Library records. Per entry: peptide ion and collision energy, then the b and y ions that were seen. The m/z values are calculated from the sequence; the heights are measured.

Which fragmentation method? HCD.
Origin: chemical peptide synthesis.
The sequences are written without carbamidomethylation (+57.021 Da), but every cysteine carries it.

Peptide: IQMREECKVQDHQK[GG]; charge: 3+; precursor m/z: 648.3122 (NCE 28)
242.150;1801 <b2>
261.156;5000 <y1>
389.214;2800 <y2>
498.765;800 <y7^2+>
526.273;2900 <y3>
538.255;2600 <b8^2+>
578.780;4299 <y8^2+>
587.789;5601 <b9^2+>
641.300;2000 <y4>
643.301;3601 <y9^2+>
651.818;1100 <b10^2+>
709.332;3501 <b11^2+>
769.359;4900 <y5>
777.861;10000 <b12^2+>
787.377;4399 <b6>
841.891;8501 <b13^2+>
851.393;7598 <y12^2+>
868.427;4800 <y6>
915.423;5400 <y13^2+>
947.407;3501 <b7>
1075.502;1700 <b8>

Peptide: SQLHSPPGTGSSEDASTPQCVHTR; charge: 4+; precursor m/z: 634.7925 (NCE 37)
175.119;1100 <y1>
207.116;200 <y3^2+>
216.098;2000 <b2>
276.167;1400 <y2>
325.666;300 <b6^2+>
329.182;300 <b3>
336.666;200 <y5^2+>
374.193;200 <b7^2+>
400.695;400 <y6^2+>
402.704;100 <b8^2+>
413.226;2300 <y3>
449.222;6499 <y7^2+>
453.227;200 <b9^2+>
466.241;1100 <b4>
481.738;300 <b10^2+>
499.745;1300 <y8^2+>
512.294;1300 <y4>
525.254;800 <b11^2+>
543.261;300 <y9^2+>
553.273;3101 <b5>
578.780;400 <y10^2+>
636.294;300 <y11^2+>
650.326;700 <b6>
672.325;3401 <y5>
700.815;100 <y12^2+>
726.323;100 <b15^2+>
744.331;200 <y13^2+>
747.378;300 <b7>
800.383;1500 <y6>
804.400;800 <b8>
816.358;100 <y15^2+>
897.436;10000 <y7>
905.448;300 <b9>
962.469;400 <b10>
998.484;1100 <y8>
1049.501;500 <b11>
1085.516;1200 <y9>
1156.553;300 <y10>
1271.580;300 <y11>

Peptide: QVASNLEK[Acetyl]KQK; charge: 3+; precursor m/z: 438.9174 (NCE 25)
147.113;500 <y1>
228.134;400 <b2>
275.171;200 <y2>
287.190;600 <y4^2+>
351.711;200 <y5^2+>
403.266;200 <y3>
408.253;900 <y6^2+>
465.274;1500 <y7^2+>
508.790;5098 <y8^2+>
544.309;10000 <y9^2+>
573.372;1000 <y4>
584.820;500 <b10^2+>
593.843;500 <y10^2+>
702.414;700 <y5>
815.499;200 <y6>

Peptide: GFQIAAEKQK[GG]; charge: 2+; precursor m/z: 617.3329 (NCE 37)
205.097;7500 <b2>
261.156;3601 <y1>
333.156;8198 <b3>
389.214;3701 <y2>
446.240;1000 <b4>
517.309;6401 <y3>
646.352;2700 <y4>
717.389;4399 <y5>
788.426;10000 <y6>
901.510;3000 <y7>